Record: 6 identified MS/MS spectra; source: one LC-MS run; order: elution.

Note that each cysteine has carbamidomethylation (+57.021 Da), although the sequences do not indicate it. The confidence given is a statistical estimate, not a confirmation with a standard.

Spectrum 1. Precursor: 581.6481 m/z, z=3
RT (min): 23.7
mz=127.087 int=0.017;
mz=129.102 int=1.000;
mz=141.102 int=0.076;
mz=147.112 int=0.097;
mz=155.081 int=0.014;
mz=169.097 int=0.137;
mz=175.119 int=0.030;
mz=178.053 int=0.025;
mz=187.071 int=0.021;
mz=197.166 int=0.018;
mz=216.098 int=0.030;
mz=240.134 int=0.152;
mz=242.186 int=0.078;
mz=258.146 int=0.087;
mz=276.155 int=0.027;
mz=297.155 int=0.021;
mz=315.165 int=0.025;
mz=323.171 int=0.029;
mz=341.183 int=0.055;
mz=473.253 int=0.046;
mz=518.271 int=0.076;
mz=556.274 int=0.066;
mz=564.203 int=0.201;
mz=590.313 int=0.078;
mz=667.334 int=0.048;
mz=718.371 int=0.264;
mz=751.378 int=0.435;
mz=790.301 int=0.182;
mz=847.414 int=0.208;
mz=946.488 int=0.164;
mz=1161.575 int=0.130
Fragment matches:
- y1-H2O+, 129.102
- int(PA-CO), 141.102
- y1+, 147.112
- int(PA), 169.097
- int(EG), 187.071
- int(SQ), 216.098
- int(PAA), 240.134
- b2+, 242.186
- y2-H2O+, 258.146
- y2+, 276.155
- int(SQV-H2O), 297.155
- int(SQV), 315.165
- int(PAAT), 341.183
- int(PAATSQ), 556.274
- y5+, 590.313
- y13++, 667.334
- y7+, 718.371
- y15++, 751.378
- y8+, 847.414
- y9+, 946.488
- y11+, 1161.575
Best candidate: IKPAATSQVEGAGEKEK
Match confidence: 0.99
Lower-ranked matches: none in contention
Chemical formula: C74H127N21O27 | Error: +0.8 ppm | Bond coverage: 9 of 16

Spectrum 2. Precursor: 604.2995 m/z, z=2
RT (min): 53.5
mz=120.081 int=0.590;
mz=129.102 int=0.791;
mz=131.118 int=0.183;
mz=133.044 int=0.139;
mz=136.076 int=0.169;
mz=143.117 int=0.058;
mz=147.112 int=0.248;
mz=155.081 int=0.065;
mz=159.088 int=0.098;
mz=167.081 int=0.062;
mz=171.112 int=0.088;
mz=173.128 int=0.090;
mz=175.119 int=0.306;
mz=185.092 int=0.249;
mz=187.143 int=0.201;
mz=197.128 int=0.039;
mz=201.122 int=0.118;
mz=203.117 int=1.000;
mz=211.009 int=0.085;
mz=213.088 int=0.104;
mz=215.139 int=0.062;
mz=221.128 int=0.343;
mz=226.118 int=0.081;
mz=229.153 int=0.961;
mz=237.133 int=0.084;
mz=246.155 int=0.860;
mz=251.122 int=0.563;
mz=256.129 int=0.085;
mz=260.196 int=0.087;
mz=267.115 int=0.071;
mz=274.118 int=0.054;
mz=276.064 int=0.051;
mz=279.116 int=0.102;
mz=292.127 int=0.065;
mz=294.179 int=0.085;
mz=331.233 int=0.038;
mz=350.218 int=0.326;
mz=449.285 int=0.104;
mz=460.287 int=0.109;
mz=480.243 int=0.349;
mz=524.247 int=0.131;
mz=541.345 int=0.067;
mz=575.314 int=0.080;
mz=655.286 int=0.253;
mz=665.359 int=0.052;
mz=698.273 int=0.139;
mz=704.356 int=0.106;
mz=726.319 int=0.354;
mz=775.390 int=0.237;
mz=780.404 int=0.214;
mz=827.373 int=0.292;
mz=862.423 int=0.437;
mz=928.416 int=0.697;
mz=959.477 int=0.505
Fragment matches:
- Imm-F, 120.081
- y1+, 175.119
- a2+, 221.128
- int(PSA), 256.129
- y4+, 460.287
- y9++, 480.243
- y5+, 575.314
- y6+, 704.356
- y7+, 775.390
- y8+, 862.423
- y9+, 959.477
Best candidate: TFPSAEDVVSR
Match confidence: 0.99
Lower-ranked matches: none in contention
Chemical formula: C52H82N14O19 | Error: -3.0 ppm | Bond coverage: 7 of 10

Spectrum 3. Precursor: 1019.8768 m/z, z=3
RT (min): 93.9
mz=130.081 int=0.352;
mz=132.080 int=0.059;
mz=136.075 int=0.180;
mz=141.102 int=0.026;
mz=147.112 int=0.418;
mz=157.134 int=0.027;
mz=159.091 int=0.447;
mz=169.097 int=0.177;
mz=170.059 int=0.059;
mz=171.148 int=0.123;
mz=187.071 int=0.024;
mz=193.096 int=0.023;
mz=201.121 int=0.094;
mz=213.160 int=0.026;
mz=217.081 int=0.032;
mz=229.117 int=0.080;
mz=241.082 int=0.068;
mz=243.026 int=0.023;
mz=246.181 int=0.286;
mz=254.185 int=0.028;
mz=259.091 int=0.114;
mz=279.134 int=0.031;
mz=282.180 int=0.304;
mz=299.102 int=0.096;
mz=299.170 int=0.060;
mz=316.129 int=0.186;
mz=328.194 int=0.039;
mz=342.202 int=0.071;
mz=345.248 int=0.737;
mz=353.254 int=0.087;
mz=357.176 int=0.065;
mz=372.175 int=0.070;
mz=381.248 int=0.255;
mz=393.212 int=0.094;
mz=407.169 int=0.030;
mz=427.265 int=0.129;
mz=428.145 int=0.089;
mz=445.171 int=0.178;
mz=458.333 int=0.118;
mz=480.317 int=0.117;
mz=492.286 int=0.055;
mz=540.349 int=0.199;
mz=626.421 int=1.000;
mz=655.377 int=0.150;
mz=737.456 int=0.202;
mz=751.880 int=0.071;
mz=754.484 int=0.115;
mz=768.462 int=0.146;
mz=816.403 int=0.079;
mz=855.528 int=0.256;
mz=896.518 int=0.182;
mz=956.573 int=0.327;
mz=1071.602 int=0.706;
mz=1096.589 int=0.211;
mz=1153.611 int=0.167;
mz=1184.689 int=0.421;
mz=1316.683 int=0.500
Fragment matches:
- Imm-Y, 136.075
- int(PA-CO), 141.102
- y1+, 147.112
- Imm-W, 159.091
- int(PA), 169.097
- int(EG), 187.071
- int(ID-CO), 201.121
- int(VI), 213.160
- int(DT), 217.081
- int(ID), 229.117
- int(EE-H2O), 241.082
- y2+, 246.181
- int(EE), 259.091
- int(PAI), 282.180
- int(AQV), 299.170
- int(WE), 316.129
- b3+, 328.194
- int(IDL), 342.202
- y3+, 345.248
- int(DLQ), 357.176
- int(EEL), 372.175
- int(PAIV), 381.248
- int(GYW), 407.169
- b4+, 427.265
- int(WEE), 445.171
- y4+, 458.333
- int(PAIVV), 480.317
- b5+, 540.349
- y6+, 626.421
- b6+, 655.377
- y7-NH3+, 737.456
- b13++, 751.880
- y7+, 754.484
- b7+, 768.462
- b14++, 816.403
- y8+, 855.528
- b8+, 896.518
- y9+, 956.573
- y10+, 1071.602
- b10+, 1096.589
- b11+, 1153.611
- y11+, 1184.689
- b12+, 1316.683
Best candidate: KAQVIDLQAEGYWEELLDTTQPAIVVK
Match confidence: 0.99
Lower-ranked matches: none in contention
Chemical formula: C139H221N33O44 | Error: +0.5 ppm | Bond coverage: 21 of 26

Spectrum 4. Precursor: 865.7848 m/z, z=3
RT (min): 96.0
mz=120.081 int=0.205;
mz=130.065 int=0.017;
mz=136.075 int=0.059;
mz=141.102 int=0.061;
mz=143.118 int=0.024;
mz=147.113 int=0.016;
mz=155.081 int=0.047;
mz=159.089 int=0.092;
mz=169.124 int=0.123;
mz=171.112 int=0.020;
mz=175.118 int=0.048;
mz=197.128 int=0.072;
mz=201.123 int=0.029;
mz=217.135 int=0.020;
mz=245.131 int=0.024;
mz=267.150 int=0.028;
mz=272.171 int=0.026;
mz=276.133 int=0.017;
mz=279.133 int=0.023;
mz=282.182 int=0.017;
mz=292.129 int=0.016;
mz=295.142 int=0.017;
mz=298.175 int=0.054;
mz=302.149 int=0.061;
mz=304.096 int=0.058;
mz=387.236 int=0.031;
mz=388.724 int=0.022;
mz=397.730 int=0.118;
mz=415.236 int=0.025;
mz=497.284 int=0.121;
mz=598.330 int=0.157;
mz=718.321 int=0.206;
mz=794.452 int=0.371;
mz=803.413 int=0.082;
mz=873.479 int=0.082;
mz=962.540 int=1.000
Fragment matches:
- Imm-F, 120.081
- int(PG), 155.081
- y1+, 175.118
- int(PV), 197.128
- int(VT), 201.123
- int(LM-CO), 217.135
- int(LM), 245.131
- y2+, 272.171
- int(QF), 276.133
- int(LPA), 282.182
- int(PVT), 298.175
- int(PGF), 302.149
- int(MGD), 304.096
- y7-H2O++, 388.724
- y7++, 397.730
- int(FLPG), 415.236
- y4+, 497.284
- y5+, 598.330
- y7+, 794.452
- b8+, 803.413
- y9+, 962.540
Best candidate: TGANAQFLPGFLMGDLPAPVTPQPR
Match confidence: 0.90
Lower-ranked matches: none in contention
Chemical formula: C118H183N31O33S | Error: +0.4 ppm | Bond coverage: 7 of 24

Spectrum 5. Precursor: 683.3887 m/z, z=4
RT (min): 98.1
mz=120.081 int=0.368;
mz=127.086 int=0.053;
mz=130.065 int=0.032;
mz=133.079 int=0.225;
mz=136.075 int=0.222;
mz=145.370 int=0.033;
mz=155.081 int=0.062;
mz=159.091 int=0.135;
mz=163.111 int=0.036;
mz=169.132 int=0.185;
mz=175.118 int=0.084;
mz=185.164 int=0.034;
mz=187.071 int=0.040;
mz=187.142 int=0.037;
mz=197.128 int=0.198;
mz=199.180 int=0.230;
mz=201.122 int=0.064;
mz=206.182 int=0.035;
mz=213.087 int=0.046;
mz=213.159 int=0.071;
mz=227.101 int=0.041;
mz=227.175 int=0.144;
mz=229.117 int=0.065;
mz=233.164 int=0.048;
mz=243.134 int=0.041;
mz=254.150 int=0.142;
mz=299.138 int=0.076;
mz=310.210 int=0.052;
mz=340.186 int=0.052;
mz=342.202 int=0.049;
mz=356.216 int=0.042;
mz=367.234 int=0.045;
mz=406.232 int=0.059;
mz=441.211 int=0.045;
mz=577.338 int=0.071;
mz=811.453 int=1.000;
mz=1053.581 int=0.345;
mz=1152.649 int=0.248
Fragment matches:
- Imm-F, 120.081
- int(GP-CO), 127.086
- int(GP), 155.081
- int(PV-CO), 169.132
- y1+, 175.118
- int(VI-CO), 185.164
- int(PV), 197.128
- a2+, 199.180
- int(EV-CO), 201.122
- int(VI), 213.159
- b2+, 227.175
- int(EV), 229.117
- int(IE), 243.134
- int(VGP), 254.150
- int(PVI), 310.210
- int(EIP), 340.186
- int(IEV), 342.202
- b3+, 356.216
- int(LGPV), 367.234
- y7++, 406.232
- int(PSGAQ), 441.211
- y5+, 577.338
- y7+, 811.453
- y9+, 1053.581
- y10+, 1152.649
Best candidate: LIEVGPSGAQFLGPVIVEIPHFAALR
Match confidence: 0.90
Lower-ranked matches: none in contention
Chemical formula: C129H204N32O33 | Error: -0.4 ppm | Bond coverage: 7 of 25

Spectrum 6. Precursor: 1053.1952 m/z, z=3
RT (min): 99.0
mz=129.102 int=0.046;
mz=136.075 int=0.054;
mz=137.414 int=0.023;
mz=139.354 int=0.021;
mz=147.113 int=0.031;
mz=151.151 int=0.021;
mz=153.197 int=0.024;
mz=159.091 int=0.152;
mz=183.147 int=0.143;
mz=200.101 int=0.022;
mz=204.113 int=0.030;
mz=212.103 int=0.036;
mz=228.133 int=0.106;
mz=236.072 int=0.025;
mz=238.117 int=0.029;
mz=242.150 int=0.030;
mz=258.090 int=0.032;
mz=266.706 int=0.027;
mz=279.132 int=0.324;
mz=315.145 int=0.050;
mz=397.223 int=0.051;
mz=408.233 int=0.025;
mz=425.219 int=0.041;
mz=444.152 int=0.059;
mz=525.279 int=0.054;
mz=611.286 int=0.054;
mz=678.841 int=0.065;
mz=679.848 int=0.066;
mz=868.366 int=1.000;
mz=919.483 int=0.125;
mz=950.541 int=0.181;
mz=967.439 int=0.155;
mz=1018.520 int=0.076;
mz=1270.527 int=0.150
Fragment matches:
- y1-H2O+, 129.102
- Imm-Y, 136.075
- y1+, 147.113
- Imm-W, 159.091
- int(VGA), 228.133
- int(QL), 242.150
- int(PC), 258.090
- int(WQ), 315.145
- int(PIW), 397.223
- y3+, 425.219
- int(PCGE), 444.152
- int(PIWQ), 525.279
- y5+, 611.286
- y7+, 868.366
- b9+, 950.541
- y8+, 967.439
- y11+, 1270.527
Best candidate: YPHIVVGALAASAPIWQLDGMVPCGEFMK
Match confidence: 0.90
Lower-ranked matches: none in contention
Chemical formula: C145H221N35O38S3 | Error: +1.2 ppm | Bond coverage: 7 of 28

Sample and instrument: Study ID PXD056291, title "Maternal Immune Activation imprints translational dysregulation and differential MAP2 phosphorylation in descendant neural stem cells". The sample was prepared from Mus musculus. Protease for the digest: trypsin. Instrument for these spectra: Q Exactive.